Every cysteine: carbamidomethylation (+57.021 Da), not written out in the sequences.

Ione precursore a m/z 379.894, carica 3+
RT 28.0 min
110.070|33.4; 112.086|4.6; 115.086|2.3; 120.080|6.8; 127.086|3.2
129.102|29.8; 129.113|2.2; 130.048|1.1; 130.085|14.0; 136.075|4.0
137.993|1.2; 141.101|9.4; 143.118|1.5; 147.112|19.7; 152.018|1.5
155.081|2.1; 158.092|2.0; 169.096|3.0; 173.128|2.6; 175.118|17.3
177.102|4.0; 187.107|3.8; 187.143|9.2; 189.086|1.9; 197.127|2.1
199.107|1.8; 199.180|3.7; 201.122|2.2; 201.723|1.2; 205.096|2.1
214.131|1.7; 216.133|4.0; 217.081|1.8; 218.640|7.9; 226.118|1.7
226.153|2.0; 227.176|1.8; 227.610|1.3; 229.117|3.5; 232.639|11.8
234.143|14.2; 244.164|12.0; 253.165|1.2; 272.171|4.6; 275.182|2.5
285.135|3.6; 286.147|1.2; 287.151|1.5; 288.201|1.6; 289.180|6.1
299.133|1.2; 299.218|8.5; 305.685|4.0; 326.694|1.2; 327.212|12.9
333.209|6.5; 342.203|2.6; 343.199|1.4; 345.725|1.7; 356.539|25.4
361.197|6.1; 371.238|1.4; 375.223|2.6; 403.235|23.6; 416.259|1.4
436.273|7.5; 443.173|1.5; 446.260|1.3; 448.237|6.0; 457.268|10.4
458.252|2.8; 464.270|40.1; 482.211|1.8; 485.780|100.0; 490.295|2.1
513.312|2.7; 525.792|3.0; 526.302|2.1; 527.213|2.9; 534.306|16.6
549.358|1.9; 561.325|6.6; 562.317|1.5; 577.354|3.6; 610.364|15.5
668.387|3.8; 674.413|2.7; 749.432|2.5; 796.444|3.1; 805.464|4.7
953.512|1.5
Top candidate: RGIHILDVSK - 0.99
Elemental formula: C50H88N16O14
Theoretical neutral mass: 1136.6666 Da
Intensity explained: 43%
Bonds covered: 8 of 9
Precursor neutral mass: 1136.660 Da
Residues whose order the peaks leave open: R1-G2
Fragment assignments: 464.270 -> b4, 110.070 -> immonium H, 129.102 -> y1-H2O, 403.235 -> b7²⁺, 147.112 -> y1, 234.143 -> y2, 130.085 -> y1-NH3, 327.212 -> b3, 232.639 -> b4²⁺, 299.218 -> a3, 436.273 -> a4, 561.325 -> y5, 333.209 -> y3, 289.180 -> b5²⁺, 448.237 -> y4, 805.464 -> b7, 112.086 -> immonium R-NH3, 216.133 -> y2-H2O, 577.354 -> b5, 342.203 -> ILD internal, 129.113 -> a1, 549.358 -> a5, 345.725 -> b6²⁺, 214.131 -> b2, 446.260 -> b4-H2O

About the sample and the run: Peptides were produced with trypsin as the protease. Mass spectrometer Orbitrap Exploris 480, fragmentation HCD.